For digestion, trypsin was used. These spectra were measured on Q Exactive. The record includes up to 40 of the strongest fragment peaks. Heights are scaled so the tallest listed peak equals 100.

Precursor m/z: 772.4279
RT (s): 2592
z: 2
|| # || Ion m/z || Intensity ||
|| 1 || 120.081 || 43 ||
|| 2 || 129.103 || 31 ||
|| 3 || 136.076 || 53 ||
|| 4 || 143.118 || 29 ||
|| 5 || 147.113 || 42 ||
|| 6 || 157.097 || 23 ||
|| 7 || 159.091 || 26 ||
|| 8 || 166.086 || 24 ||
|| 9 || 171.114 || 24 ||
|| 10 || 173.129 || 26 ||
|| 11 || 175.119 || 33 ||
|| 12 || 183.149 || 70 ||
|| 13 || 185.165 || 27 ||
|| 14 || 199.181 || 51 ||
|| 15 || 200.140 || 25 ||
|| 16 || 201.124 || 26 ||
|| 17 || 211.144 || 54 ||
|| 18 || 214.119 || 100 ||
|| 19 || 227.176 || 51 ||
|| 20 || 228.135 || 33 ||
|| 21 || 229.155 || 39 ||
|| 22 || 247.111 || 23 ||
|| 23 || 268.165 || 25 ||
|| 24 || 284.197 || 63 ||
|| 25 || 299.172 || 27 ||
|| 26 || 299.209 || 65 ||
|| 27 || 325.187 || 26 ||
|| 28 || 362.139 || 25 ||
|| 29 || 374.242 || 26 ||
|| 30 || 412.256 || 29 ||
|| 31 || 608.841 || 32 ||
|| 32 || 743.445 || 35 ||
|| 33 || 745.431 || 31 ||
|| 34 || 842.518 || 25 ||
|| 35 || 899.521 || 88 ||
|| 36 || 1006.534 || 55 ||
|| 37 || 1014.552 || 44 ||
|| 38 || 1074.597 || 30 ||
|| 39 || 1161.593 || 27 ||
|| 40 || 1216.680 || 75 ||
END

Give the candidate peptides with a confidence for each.
LGIVM[+15.9949]DPIDSINIK
Confidence in the match: 99%

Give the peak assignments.
- 129.103: y1-H2O
- 143.118: a2
- 147.113: y1
- 171.114: b2
- 284.197: b3
- 362.139: internal-VM[+15.9949]D
- 374.242: y3
- 899.521: y8
- 1014.552: y9
- 1161.593: y10

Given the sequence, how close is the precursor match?
Taking 772.4236 as the calculated m/z, the error equals +5.5 ppm.